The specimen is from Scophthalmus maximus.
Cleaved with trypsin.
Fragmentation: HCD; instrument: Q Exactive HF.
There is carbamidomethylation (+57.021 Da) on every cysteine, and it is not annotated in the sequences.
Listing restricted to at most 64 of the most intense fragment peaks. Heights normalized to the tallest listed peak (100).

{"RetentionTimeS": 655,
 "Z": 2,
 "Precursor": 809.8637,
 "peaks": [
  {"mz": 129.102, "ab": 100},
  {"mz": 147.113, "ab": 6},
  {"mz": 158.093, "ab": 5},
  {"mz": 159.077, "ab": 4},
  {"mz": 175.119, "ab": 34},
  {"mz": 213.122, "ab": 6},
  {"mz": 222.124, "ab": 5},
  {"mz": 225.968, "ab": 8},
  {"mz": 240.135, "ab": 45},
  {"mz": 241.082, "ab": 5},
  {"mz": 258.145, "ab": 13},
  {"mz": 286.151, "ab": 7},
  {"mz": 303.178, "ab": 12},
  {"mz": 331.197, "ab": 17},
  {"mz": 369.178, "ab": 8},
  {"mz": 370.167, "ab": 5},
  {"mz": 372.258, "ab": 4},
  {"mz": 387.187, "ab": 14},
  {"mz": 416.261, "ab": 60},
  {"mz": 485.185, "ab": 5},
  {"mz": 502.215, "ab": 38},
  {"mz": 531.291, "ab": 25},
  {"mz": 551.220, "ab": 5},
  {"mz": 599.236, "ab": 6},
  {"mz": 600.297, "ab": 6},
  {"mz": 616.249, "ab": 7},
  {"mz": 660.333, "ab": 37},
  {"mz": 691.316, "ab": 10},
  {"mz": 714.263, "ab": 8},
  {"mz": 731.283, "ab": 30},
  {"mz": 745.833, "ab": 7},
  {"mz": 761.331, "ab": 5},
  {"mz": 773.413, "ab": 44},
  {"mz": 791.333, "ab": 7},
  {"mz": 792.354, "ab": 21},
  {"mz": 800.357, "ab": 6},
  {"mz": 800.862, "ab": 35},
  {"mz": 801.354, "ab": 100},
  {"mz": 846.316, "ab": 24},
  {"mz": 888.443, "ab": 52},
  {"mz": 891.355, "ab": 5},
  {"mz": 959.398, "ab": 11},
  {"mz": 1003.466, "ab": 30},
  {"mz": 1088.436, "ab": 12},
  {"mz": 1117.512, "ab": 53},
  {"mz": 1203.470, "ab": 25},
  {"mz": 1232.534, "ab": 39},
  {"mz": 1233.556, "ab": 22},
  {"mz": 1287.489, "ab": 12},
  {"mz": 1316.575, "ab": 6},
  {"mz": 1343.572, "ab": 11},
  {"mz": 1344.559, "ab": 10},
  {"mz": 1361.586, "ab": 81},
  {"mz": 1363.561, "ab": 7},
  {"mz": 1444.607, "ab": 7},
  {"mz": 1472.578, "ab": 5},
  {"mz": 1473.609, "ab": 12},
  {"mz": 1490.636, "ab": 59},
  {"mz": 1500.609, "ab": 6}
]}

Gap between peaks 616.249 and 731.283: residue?
The spacing of 115.034 matches aspartate (D), whose residue mass is 115.027.

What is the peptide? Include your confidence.
1) KEEDNDDIEDLQR: confident, 99%

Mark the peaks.
- y1, 175.119
- y2, 303.178
- y3, 416.261
- y4, 531.291
- y5, 660.333
- y6, 773.413
- y7, 888.443
- y8, 1003.466
- y9, 1117.512
- y10, 1232.534
- y11, 1361.586
- y12, 1490.636
- b2, 258.145
- b3, 387.187
- b4, 502.215
- b5, 616.249
- b6, 731.283
- b7, 846.316
- b8, 959.398
- b9, 1088.436
- b10, 1203.470
- b12, 1444.607
- y1-NH3, 158.093
- y2-NH3, 286.151
- y11-H2O, 1343.572
- y11-NH3, 1344.559
- y12-NH3, 1473.609
- b2-H2O, 240.135
- b3-H2O, 369.178
- b4-NH3, 485.185
- b5-NH3, 599.236
- b6-NH3, 714.263
- prec-H2O²⁺, 800.862
- prec-NH3²⁺, 801.354